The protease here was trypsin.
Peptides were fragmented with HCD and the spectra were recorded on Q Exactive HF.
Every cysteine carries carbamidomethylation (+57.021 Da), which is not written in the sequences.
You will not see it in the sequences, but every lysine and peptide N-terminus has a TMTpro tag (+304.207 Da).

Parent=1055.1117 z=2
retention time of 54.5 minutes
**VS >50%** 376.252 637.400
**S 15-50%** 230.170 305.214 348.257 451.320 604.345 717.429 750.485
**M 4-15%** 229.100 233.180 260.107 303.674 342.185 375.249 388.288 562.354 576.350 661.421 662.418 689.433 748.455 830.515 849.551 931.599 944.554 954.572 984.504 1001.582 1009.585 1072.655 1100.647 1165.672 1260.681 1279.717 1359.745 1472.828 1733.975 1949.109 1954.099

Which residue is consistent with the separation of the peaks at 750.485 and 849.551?
With a residue mass of 99.068, valine (V) matches the gap of 99.066.

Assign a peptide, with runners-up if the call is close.
APMILNGVCVIWK
Match probability: 99%

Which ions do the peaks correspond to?
int. PM at 229.100 | int. VC at 260.107 | tag ion at 305.214 | int. PMI at 342.185 | a(1)+ at 348.257 | b(1)+ at 376.252 | y(1)+ at 451.320 | a(3)+ at 576.350 | b(3)+ at 604.345 | y(2)+ at 637.400 | a(4)+ at 689.433 | b(4)+ at 717.429 | y(3)+ at 750.485 | b(5)+ at 830.515 | y(4)+ at 849.551 | b(6)+ at 944.554 | b(7)+ at 1001.582 | y(5)+ at 1009.585 | a(8)+ at 1072.655 | b(8)+ at 1100.647 | y(7)+ at 1165.672 | b(9)+ at 1260.681 | y(8)+ at 1279.717 | b(10)+ at 1359.745 | b(11)+ at 1472.828 | y(12)+ at 1733.975